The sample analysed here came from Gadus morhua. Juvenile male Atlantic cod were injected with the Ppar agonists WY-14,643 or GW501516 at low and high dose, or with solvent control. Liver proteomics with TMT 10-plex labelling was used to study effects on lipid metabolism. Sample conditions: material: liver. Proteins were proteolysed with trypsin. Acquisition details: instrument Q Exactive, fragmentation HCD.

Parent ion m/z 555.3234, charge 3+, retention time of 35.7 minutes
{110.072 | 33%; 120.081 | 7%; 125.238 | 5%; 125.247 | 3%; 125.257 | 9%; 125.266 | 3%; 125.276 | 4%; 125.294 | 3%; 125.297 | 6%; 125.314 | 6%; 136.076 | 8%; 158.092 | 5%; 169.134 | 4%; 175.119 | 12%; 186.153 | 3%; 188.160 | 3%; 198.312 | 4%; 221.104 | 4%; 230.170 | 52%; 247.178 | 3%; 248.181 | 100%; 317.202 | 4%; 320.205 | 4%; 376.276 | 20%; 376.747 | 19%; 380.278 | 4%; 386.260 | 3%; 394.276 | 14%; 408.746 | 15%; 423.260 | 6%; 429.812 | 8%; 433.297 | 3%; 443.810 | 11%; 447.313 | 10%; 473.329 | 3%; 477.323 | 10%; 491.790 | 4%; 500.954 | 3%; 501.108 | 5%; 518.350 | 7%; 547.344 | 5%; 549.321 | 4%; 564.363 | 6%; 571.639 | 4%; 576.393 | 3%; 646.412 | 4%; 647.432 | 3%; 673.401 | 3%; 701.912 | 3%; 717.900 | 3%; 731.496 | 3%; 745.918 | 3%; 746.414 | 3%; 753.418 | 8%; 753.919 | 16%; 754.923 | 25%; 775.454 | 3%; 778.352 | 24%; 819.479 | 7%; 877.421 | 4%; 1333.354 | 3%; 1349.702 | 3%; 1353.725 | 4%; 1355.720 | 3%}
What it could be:
- [TMT6plex]-SLK[TMT6plex]VPGSMSGSR | almost certain, 99%
Modified residues: a TMT 6/10/11-plex tag on the N-terminus and a TMT 6/10/11-plex tag on K3
Theoretical neutral mass: 1662.9493 Da
Mass error: -0.5 ppm
Cleavages seen: 7 of 11
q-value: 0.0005
Source protein: Caveolae associated protein 1 (CAVIN1, A0A8C5BU08)
Residues: 195-206
Protein's organism: Gadus morhua
Precursor neutral mass: 1662.948 Da
Residues whose order the peaks leave open: L2-K3, P5-S7, M8-S9
Annotated peaks: tag ion (230.170) | y8 (778.352) | b3^2 (394.276) | y1 (175.119) | b4^2 (443.810) | b7^2 (564.363) | y1-NH3 (158.092) | b1 (317.202) | y9 (877.421) | precursor-H2O^3 (549.321) | b9^2 (673.401) | b10^2 (701.912)